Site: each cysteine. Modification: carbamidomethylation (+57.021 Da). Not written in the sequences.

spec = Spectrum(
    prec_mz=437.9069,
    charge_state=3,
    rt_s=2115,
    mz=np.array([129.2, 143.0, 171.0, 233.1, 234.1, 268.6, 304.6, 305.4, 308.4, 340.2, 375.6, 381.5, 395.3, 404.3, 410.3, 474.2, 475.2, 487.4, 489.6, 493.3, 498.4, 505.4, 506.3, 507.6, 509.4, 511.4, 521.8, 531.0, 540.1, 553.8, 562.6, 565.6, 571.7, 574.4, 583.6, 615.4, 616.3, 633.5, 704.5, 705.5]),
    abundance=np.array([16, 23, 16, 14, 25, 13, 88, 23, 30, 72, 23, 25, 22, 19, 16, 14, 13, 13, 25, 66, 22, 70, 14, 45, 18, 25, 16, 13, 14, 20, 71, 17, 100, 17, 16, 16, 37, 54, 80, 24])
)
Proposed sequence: GLKGHDAQGTLSK
Reliability: confident
Modifications: none
Formula: C55H94N18O19
Error: +3.5 ppm
Bond coverage: 8 of 12
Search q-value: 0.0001
From protein: Myelin basic protein (MBP, P02687)
Protein's organism: Bos taurus
Precursor neutral mass: 1310.699 Da
Residues the ladder does not order: G1-L2, G4-H5, G9-L11
Ions assigned: {"129.2": "y1-H2O", "234.1": "y2", "304.6": "b6²⁺", "308.4": "y6-H2O²⁺", "340.2": "b7²⁺", "395.3": "b8-H2O²⁺", "404.3": "b8²⁺", "410.3": "y8²⁺", "474.2": "b10-H2O²⁺", "493.3": "b5", "498.4": "y10-H2O²⁺", "505.4": "y5", "506.3": "y5 13C", "507.6": "y10²⁺", "531.0": "b11-H2O²⁺", "540.1": "b11²⁺", "571.7": "y11²⁺", "574.4": "b12-H2O²⁺", "583.6": "b12²⁺", "615.4": "y6-H2O", "633.5": "y6", "704.5": "y7", "705.5": "y7 13C"}

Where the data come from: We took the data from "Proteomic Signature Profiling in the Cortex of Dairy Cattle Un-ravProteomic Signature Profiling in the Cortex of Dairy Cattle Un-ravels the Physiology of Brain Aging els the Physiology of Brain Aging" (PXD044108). Species of origin: Bos taurus. Recorded for this sample: material: brain cortex; health: healthy; treatment: aged (16-24 years). The sample was digested using trypsin. For these measurements the instrument was LTQ Orbitrap and fragmentation was done by CID. The fragment scans are low resolution (about ±0.5 m/z).